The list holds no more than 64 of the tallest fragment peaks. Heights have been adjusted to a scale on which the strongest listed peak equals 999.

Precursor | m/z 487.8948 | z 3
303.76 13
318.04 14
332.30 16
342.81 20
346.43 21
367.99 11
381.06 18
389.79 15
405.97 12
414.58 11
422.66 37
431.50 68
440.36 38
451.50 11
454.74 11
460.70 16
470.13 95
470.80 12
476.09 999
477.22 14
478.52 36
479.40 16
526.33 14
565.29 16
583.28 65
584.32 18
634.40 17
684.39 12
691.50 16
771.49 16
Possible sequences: {"YKDNLGSTGTMM(ox)K": 0.50, "YKDNLGSTGTM(ox)MK": 0.45}
The fragments leave the site open.
Neutral mass: 1460.663 Da
What each peak is (top candidate): y6(2+) at 342.81; b6(2+) at 346.43; b8-H2O(2+) at 431.50; b8(2+) at 440.36; y5 at 583.28; y5 13C at 584.32

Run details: The study covers Bathymodiolus thermophilus and Bathymodiolus azoricus. Sample conditions: material: gill tissue. Peptides were produced with trypsin as the protease. Fragment m/z values are accurate only to about 0.5.